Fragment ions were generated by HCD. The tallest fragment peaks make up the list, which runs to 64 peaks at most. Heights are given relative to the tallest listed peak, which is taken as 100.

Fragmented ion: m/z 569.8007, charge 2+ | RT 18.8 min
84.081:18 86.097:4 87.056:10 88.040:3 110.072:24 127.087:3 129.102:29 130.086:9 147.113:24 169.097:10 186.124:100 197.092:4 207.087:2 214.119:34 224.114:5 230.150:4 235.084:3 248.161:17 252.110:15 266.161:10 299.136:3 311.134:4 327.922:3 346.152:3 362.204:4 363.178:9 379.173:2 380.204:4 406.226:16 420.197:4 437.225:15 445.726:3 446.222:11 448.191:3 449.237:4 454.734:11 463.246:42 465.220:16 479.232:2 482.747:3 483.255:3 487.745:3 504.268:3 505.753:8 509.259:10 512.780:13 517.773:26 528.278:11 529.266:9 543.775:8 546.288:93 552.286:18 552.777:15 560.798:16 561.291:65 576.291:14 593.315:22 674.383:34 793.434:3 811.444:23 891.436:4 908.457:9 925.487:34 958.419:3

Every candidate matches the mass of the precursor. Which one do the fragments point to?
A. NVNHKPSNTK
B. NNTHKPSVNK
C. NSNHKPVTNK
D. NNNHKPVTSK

NVNHKPSNTK, choice A.

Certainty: 99%
Fragment assignments:
84.08: immonium K-NH3
87.06: a1
110.07: immonium H
129.10: y1-H2O
130.09: y1-NH3
147.11: y1
186.12: a2
197.09: b2-NH3
214.12: b2
224.11: internal NH-CO
230.15: y2-H2O
248.16: y2
252.11: internal NH
266.16: internal HK
299.14: internal PSN
311.13: b3-NH3
362.20: y3
380.20: b7-H2O++
406.23: y7++
437.23: b8-H2O++
446.22: b8++
448.19: b4-NH3
449.24: y4
454.73: y8-NH3++
463.25: y8++
465.22: b4
487.75: b9-H2O++
504.27: y9-NH3++
512.78: y9++
528.28: y5-H2O
529.27: y5-NH3
546.29: y5
560.80: precursor-H2O++
561.29: precursor-NH3++
576.29: b5-NH3
593.32: b5
674.38: y6
793.43: y7-H2O
811.44: y7
891.44: b8
908.46: y8-NH3
925.49: y8